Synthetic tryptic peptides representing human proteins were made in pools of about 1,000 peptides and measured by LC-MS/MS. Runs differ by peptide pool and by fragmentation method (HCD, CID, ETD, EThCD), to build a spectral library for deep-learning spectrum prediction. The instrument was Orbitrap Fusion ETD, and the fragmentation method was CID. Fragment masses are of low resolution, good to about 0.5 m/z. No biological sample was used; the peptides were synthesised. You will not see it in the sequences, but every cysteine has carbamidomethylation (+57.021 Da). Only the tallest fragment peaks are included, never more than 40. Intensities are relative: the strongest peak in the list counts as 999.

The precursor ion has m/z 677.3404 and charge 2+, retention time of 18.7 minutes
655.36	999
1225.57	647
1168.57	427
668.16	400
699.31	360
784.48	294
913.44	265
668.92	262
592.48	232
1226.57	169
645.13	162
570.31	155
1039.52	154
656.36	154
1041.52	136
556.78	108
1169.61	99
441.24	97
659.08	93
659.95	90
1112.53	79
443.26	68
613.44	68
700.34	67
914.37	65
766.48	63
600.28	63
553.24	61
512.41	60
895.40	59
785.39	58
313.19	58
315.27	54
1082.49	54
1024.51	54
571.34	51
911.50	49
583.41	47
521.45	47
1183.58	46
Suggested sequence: no peptide assigned
Neutral mass: 1352.666 Da